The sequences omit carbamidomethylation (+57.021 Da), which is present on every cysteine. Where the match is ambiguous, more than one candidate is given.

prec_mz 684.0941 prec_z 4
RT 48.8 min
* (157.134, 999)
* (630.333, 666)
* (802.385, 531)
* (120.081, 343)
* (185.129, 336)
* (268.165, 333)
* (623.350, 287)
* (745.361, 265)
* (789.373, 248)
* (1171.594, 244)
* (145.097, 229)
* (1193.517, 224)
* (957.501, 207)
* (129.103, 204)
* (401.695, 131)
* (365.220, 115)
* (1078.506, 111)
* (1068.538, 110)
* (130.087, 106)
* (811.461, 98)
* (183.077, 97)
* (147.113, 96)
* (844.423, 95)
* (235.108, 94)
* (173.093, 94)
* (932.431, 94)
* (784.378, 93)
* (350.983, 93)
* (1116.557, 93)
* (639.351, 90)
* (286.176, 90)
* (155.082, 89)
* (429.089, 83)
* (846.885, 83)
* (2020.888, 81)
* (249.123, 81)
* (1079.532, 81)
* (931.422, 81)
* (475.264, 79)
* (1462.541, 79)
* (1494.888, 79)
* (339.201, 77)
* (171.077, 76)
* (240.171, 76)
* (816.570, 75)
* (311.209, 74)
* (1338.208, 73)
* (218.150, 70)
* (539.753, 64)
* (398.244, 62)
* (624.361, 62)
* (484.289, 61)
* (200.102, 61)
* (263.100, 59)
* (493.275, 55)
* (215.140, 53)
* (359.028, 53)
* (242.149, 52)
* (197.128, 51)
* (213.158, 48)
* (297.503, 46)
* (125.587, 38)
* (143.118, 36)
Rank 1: ALTAQGSSELRVDLVDFEGN[+0.9840]HQFAK, 99%
Modified residues: deamidation on N20
Chemical formula: C119H185N33O41
Precursor mass error: +2.5 ppm
Share of listed intensity explained: 69%
Bonds covered: 12 of 24
Organism: Homo sapiens
Observed mass: 2732.347 Da
Assignments: 147.113 = y1; 218.150 = y2; 365.220 = y3; 493.275 = y4; 630.333 = y5; 745.361 = y6; 249.123 = y6 3+; 802.385 = y7; 401.695 = y7 2+; 931.422 = y8; 1078.506 = y9; 539.753 = y9 2+; 1193.517 = y10; 185.129 = b2; 286.176 = b3; 129.103 = y1-H2O; 130.087 = y1-NH3; 475.264 = y4-H2O; 268.165 = b3-H2O; 339.201 = b4-H2O; 957.501 = b18-H2O 2+; 157.134 = a2; 145.097 = int(TA-CO); 155.082 = int(TA-H2O); 173.093 = int(TA); 197.128 = int(LT-H2O); 200.102 = int(AQ); 213.158 = int(LV); 215.140 = int(LT); 235.108 = int(DF-CO); 263.100 = int(DF); 484.289 = int(LRVD); 120.081 = immonium F; 932.431 = y8 M+1

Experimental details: The specimen is from Homo sapiens. The peptide ions were fragmented by HCD.